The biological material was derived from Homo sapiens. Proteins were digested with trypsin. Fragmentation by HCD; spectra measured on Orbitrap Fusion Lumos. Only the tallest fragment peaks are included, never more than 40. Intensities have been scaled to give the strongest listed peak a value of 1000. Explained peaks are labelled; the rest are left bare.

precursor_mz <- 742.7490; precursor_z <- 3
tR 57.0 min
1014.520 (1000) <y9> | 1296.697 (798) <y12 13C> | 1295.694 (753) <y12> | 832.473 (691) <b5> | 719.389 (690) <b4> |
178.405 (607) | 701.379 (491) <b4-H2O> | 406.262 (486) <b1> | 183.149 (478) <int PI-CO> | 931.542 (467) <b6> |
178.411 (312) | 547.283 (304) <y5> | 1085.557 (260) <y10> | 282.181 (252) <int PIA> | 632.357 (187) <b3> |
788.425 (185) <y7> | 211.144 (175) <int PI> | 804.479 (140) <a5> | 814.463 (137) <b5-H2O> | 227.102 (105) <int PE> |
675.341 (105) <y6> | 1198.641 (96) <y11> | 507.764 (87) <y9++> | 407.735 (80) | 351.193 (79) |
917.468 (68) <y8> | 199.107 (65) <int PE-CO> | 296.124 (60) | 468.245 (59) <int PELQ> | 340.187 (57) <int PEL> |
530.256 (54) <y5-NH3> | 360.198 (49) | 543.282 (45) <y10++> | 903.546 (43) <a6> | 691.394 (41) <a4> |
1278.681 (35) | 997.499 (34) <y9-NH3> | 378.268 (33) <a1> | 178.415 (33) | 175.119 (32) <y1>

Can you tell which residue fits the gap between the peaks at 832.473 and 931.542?
The spacing comes out at 99.069. That corresponds to valine (V), residue mass 99.068.

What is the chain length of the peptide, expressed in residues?
Residue count: 18.

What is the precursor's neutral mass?
2225.225 Da, obtained as 3 × (m/z − 1.00728).

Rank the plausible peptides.
[+304.2071]-TPESIVPIAPELQPSTSR 99%

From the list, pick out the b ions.
b1, b3, b4, b5 and b6.

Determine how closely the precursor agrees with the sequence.
+1.1 ppm, based on a calculated m/z of 742.7482.

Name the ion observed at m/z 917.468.
m/z 917.468 is labelled y8, which refers to the last 8 residues (ELQPSTSR), charge 1+.

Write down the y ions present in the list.
y1, y5, y6, y7, y8, y9, y10, y11 and y12.